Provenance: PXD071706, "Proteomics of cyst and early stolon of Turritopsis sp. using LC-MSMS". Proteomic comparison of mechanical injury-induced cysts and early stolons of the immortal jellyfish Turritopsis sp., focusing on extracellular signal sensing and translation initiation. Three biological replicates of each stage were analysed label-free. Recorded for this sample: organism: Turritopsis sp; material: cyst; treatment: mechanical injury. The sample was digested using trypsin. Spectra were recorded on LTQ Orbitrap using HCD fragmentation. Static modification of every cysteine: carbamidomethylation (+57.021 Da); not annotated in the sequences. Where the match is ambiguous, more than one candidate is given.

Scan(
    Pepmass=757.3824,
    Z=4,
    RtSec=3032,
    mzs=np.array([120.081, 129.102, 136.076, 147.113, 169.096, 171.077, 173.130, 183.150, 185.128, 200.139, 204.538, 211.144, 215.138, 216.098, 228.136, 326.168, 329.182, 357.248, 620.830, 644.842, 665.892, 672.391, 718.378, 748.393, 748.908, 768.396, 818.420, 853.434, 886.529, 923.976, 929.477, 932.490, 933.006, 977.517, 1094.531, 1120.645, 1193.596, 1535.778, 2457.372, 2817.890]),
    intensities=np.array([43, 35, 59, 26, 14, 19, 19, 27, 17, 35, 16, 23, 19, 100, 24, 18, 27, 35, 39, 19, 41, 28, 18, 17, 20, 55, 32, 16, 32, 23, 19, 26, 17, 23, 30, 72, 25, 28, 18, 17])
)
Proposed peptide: SQIFSTAADNQQTVTIQVFEGERPMTK
Estimated confidence: good
Modifications: none
Calculated mass: 3025.4815 Da
Explained intensity: 39%
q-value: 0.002
Interpreted peaks: 120.081 is immonium F, 129.102 is y1-H2O, 147.113 is y1, 216.098 is b2, 329.182 is b3, 768.396 is y13 2+, 818.420 is y7, 923.976 is y16-NH3 2+, 932.490 is y16 2+, 1094.531 is y9, 1193.596 is y10, 1535.778 is y13